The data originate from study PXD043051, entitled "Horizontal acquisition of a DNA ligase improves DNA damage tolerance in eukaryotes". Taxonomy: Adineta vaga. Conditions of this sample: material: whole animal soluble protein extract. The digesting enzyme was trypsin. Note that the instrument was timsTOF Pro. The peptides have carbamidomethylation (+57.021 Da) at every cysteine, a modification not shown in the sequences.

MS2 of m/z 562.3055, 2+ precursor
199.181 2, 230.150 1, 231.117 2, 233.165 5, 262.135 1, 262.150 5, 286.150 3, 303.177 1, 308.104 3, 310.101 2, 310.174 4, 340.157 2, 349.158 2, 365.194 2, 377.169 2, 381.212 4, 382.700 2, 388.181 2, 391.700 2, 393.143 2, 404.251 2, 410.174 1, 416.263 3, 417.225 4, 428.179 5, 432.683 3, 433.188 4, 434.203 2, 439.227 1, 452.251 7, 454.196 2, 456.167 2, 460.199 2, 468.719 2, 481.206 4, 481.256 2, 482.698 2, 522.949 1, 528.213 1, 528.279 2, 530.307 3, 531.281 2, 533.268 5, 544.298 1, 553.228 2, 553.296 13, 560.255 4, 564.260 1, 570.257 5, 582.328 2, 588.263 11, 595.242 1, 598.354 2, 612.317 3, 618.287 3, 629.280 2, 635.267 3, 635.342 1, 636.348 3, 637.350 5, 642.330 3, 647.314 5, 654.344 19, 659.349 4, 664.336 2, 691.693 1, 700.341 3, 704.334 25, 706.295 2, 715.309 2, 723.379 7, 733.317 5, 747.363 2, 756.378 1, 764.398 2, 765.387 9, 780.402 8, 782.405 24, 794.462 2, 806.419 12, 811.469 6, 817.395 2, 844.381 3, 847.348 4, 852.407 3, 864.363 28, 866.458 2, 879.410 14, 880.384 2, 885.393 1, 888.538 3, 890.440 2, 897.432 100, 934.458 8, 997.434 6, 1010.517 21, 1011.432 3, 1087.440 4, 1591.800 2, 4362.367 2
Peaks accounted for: 310.17 y2; 381.21 y3; 452.25 y4; 553.30 y5; 654.34 y6; 782.41 y7; 391.70 y7 2+; 897.43 y8; 1010.52 y9; 764.40 y7-H2O; 765.39 y7-NH3; 382.70 y7-H2O 2+; 879.41 y8-H2O; 199.18 a2
ID: LIDQTTAAYK
Posterior probability: 99%
Elemental formula: C50H82N12O17 | Error: +3.9 ppm | Share of listed intensity explained: 42% | Backbone bonds with an ion: 8 of 9 | Neutral mass: 1122.596 Da | Order not fixed by the main ion series: Y9-K10
Probable second peptide in the scan: LFCGNVGDSR (2+), giving 262.15 y2; 533.27 y5; 704.33 y7; 864.36 y8; 1011.43 y9